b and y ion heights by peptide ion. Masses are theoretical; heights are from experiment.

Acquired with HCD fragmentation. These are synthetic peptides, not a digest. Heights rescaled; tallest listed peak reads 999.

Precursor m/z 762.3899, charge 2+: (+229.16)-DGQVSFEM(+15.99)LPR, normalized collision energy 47
175.119 / 559 (y1)
272.172 / 644 (y2)
345.197 / 559 (b1)
385.256 / 183 (y3)
402.219 / 322 (b2)
530.277 / 999 (b3)
629.346 / 376 (b4)
716.378 / 387 (b5)
863.446 / 107 (b6)
992.489 / 118 (b7)

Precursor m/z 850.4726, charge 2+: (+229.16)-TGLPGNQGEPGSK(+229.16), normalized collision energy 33
331.218 / 160 (b1)
376.276 / 120 (y1)
388.239 / 300 (b2)
463.308 / 60 (y2)
501.323 / 919 (b3)
520.329 / 40 (y3)
598.376 / 20 (b4)
600.315 / 180 (y10++)
617.382 / 999 (y4)
655.398 / 30 (b5)
656.857 / 20 (y11++)
746.425 / 40 (y5)
769.441 / 80 (b6)
803.446 / 130 (y6)
897.499 / 60 (b7)
931.505 / 30 (y7)
954.521 / 30 (b8)
1045.548 / 20 (y8)
1083.563 / 180 (b9)
1102.569 / 20 (y9)
1199.622 / 280 (y10)
1369.727 / 20 (y12)

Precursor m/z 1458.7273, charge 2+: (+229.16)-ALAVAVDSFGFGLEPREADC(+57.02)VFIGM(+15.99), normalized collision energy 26
223.075 / 70 (y2)
301.207 / 140 (b1)
336.159 / 80 (y3)
414.291 / 220 (b2)
483.227 / 140 (y4)
485.328 / 400 (b3)
584.397 / 609 (b4)
655.434 / 490 (b5)
742.326 / 100 (y6)
754.502 / 490 (b6)
869.529 / 999 (b7)
956.561 / 140 (b8)
1088.068 / 519 (b19++)
1103.630 / 110 (b9)
1160.651 / 110 (b10)
1217.617 / 160 (b21++)
1291.152 / 260 (b22++)
1307.720 / 140 (b11)
1310.587 / 330 (y11)
1347.694 / 480 (b23++)
1376.204 / 140 (b24++)
1477.825 / 90 (b13)
1606.868 / 180 (b14)

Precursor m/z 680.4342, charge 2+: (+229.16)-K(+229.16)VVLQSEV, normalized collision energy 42
118.086 / 53 (y1)
334.161 / 18 (y3)
449.828 / 947 (b4++)
513.857 / 999 (b5++)
557.373 / 351 (b6++)
587.428 / 403 (b1)
621.895 / 158 (b7++)
686.497 / 316 (b2)
785.565 / 316 (b3)
898.649 / 193 (b4)
1026.708 / 53 (b5)

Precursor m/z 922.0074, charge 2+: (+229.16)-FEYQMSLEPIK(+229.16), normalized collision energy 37
376.276 / 579 (y1)
377.239 / 210 (b1)
489.360 / 60 (y2)
506.281 / 509 (b2)
586.413 / 999 (y3)
669.345 / 260 (b3)
715.455 / 150 (y4)
797.403 / 420 (b4)
828.539 / 80 (y5)
915.571 / 140 (y6)
928.444 / 240 (b5)
1015.476 / 310 (b6)
1046.612 / 100 (y7)
1128.560 / 160 (b7)
1174.670 / 40 (y8)
1257.602 / 360 (b8)
1337.734 / 50 (y9)
1354.655 / 40 (b9)
1466.776 / 30 (y10)
1467.739 / 30 (b10)

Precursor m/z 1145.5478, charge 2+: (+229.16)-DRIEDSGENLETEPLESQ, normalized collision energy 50
147.076 / 999 (y1)
234.108 / 549 (y2)
345.197 / 949 (b1)
501.298 / 500 (b2)
573.288 / 30 (y5)
614.382 / 50 (b3)
623.299 / 929 (b9++)
679.841 / 90 (b10++)
702.330 / 40 (y6)
743.425 / 270 (b4)
858.452 / 609 (b5)
945.484 / 40 (b6)
1002.505 / 100 (b7)
1131.548 / 180 (b8)
1245.591 / 200 (b9)

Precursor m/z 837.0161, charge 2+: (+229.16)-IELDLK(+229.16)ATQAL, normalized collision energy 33
132.102 / 20 (y1)
203.139 / 10 (y2)
331.198 / 20 (y3)
343.254 / 360 (b1)
432.245 / 10 (y4)
472.297 / 330 (b2)
585.381 / 160 (b3)
585.879 / 350 (b6++)
621.397 / 340 (b7++)
671.921 / 380 (b8++)
700.408 / 559 (b4)
735.950 / 999 (b9++)
771.469 / 929 (b10++)
813.492 / 100 (b5)
860.540 / 90 (y6)
973.624 / 300 (y7)
1088.651 / 100 (y8)
1170.750 / 40 (b6)
1201.735 / 100 (y9)
1241.787 / 30 (b7)
1330.778 / 170 (y10)
1342.835 / 10 (b8)

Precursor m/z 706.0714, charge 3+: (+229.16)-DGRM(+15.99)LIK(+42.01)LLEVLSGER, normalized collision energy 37
175.119 / 999 (y1)
279.664 / 390 (b3++)
345.197 / 430 (b1)
361.183 / 170 (y3)
448.215 / 380 (y4)
551.318 / 170 (b7++)
561.299 / 480 (y5)
607.860 / 280 (b8++)
660.367 / 849 (y6)
664.402 / 300 (b9++)
728.923 / 639 (b10++)
778.458 / 290 (b11++)
789.410 / 889 (y7)
886.509 / 110 (y15++)
902.494 / 889 (y8)
931.523 / 170 (b6)
971.548 / 80 (b15++)
1015.578 / 480 (y9)
1185.684 / 320 (y10)
1298.768 / 80 (y11)

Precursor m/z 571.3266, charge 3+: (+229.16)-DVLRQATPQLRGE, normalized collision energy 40
148.060 / 90 (y1)
205.082 / 160 (y2)
345.197 / 539 (b1)
350.193 / 230 (y6++)
357.229 / 500 (b4++)
361.183 / 70 (y3)
421.258 / 120 (b5++)
444.266 / 689 (b2)
456.777 / 100 (b6++)
474.267 / 150 (y4)
507.301 / 729 (b7++)
555.827 / 60 (b8++)
557.350 / 509 (b3)
578.315 / 40 (y10++)
602.326 / 150 (y5)
619.856 / 769 (b9++)
634.857 / 70 (y11++)
676.398 / 170 (b10++)
684.391 / 559 (y12++)
699.378 / 999 (y6)
800.426 / 160 (y7)
871.463 / 220 (y8)
999.522 / 180 (y9)
1013.594 / 40 (b7)

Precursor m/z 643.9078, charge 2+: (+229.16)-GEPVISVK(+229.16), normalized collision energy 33
287.192 / 140 (b1)
376.276 / 350 (y1)
416.234 / 999 (b2)
436.294 / 20 (y6++)
475.344 / 110 (y2)
513.287 / 60 (b3)
562.376 / 320 (y3)
612.355 / 280 (b4)
675.460 / 170 (y4)
725.440 / 160 (b5)
774.529 / 30 (y5)
812.472 / 90 (b6)
871.581 / 500 (y6)
911.540 / 70 (b7)
1000.624 / 20 (y7)

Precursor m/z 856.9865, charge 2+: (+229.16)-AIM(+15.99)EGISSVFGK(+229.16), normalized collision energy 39
301.207 / 999 (b1)
376.276 / 320 (y1)
414.291 / 659 (b2)
433.297 / 519 (y2)
561.327 / 70 (b3)
580.366 / 619 (y3)
679.434 / 180 (y4)
690.369 / 60 (b4)
747.391 / 80 (b5)
766.466 / 230 (y5)
853.498 / 420 (y6)
860.475 / 70 (b6)
947.507 / 40 (b7)
966.582 / 60 (y7)
1023.604 / 250 (y8)
1034.539 / 40 (b8)
1133.607 / 20 (b9)
1152.646 / 130 (y9)
1280.676 / 10 (b10)
1299.682 / 20 (y10)
1337.697 / 10 (b11)

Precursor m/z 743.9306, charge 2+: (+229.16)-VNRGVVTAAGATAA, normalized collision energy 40
161.092 / 120 (y2)
262.140 / 40 (y3)
329.239 / 40 (b1)
443.282 / 20 (b2)
478.298 / 210 (b7++)
513.817 / 320 (b8++)
549.335 / 360 (b9++)
577.846 / 999 (b10++)
613.364 / 400 (b11++)
656.404 / 10 (b4)
663.888 / 120 (b12++)
699.407 / 10 (b13++)
755.473 / 30 (b5)
854.541 / 30 (b6)
955.589 / 40 (b7)
1026.626 / 50 (b8)
1097.663 / 40 (b9)
1154.684 / 120 (b10)
1158.623 / 20 (y13)
1225.721 / 40 (b11)

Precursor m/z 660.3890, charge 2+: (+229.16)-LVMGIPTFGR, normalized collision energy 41
175.119 / 370 (y1)
232.140 / 90 (y2)
343.254 / 819 (b1)
379.209 / 90 (y3)
442.323 / 440 (b2)
480.257 / 30 (y4)
573.363 / 240 (b3)
577.309 / 340 (y5)
630.385 / 999 (b4)
690.393 / 60 (y6)
743.469 / 440 (b5)
747.415 / 200 (y7)
878.455 / 280 (y8)
941.569 / 40 (b7)
977.524 / 310 (y9)

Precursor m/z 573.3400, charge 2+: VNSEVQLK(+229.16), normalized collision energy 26
214.119 / 260 (b2)
301.151 / 100 (b3)
358.747 / 70 (y4++)
376.276 / 709 (y1)
430.193 / 340 (b4)
466.784 / 90 (y6++)
489.360 / 549 (y2)
523.806 / 50 (y7++)
529.262 / 110 (b5)
617.418 / 999 (y3)
657.320 / 70 (b6)
716.487 / 460 (y4)
770.404 / 60 (b7)
845.529 / 160 (y5)
932.561 / 260 (y6)